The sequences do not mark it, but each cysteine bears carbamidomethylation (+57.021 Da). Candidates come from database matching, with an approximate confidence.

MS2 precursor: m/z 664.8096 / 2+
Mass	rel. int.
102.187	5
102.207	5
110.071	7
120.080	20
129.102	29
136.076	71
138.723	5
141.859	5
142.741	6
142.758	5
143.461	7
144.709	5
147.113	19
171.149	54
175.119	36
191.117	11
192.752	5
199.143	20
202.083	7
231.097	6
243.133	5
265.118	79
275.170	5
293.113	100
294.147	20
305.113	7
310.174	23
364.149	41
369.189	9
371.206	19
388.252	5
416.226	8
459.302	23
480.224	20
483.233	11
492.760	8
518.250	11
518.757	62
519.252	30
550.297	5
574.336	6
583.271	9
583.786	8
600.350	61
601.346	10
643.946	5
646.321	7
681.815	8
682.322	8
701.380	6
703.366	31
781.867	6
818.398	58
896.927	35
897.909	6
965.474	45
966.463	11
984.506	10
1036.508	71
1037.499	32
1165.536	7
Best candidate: YEAFDEDGKVR (near certain)
PTMs: none
Precursor error: +0.2 ppm
Matched intensity: 53%
Cleavages seen: 8 of 10
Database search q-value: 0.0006
Taxon: Psylliodes chrysocephalus
Interpreted peaks:
immonium F 120.080
immonium Y 136.076
y1 175.119
a2 265.118
b2 293.113
b3 364.149
y4 459.302
y8²⁺ 483.233
y9²⁺ 518.757
y5 574.336
y10²⁺ 583.271
y6 703.366
y7 818.398
y8 965.474
y9 1036.508
y10 1165.536

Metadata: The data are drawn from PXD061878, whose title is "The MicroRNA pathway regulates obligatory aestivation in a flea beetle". The sample material stems from Psylliodes chrysocephalus. Protein digestion was performed with trypsin. Recorded with HCD fragmentation (instrument: Q Exactive).